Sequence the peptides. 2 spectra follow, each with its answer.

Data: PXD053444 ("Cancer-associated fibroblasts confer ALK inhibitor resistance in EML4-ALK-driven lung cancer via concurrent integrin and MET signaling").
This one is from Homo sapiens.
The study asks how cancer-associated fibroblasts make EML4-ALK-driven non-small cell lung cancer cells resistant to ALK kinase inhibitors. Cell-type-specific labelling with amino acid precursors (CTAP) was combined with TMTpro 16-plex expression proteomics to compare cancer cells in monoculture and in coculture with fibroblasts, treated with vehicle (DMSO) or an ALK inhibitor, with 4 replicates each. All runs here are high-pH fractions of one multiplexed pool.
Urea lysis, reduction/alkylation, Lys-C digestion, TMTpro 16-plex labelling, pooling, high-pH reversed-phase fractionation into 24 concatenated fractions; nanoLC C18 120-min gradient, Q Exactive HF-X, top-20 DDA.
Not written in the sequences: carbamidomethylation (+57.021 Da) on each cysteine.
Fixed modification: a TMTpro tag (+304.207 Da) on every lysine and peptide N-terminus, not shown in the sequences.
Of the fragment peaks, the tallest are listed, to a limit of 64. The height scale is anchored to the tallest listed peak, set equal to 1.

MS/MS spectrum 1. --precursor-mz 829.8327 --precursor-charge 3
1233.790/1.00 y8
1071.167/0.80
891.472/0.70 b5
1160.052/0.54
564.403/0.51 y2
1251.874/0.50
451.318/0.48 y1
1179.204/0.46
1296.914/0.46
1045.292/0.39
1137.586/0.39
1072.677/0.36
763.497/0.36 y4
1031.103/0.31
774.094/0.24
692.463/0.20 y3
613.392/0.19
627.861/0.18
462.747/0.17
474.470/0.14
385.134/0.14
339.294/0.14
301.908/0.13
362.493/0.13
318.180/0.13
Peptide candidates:
#1 ENTIEHLLPLFLAQLK [90%]
Formula: C104[13C]14H193N23[15N]4O30
Monoisotopic mass: 2486.4758 Da
Matched intensity: 36%
Cleavages seen: 6 of 15
Source protein: Serine/threonine-protein phosphatase 2A 65 kDa regulatory subunit A beta isoform (PPP2R1B, P30154)
Protein positions: 371-386

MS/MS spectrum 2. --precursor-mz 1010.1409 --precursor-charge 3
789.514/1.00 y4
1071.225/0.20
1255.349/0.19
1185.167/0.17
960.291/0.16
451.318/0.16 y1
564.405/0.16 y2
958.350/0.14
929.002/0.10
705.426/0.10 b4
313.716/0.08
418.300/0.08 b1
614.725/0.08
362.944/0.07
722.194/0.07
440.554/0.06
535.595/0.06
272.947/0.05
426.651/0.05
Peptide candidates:
#1 IMGVEEEDDDDDDDDNLPQLK [90%]
Formula: C113[13C]14H200N26[15N]4O52S
Monoisotopic mass: 3027.4000 Da
Matched intensity: 50%
Cleavages seen: 5 of 20
Source protein: Ankyrin repeat domain-containing protein 40 (ANKRD40, Q6AI12)
Protein positions: 92-112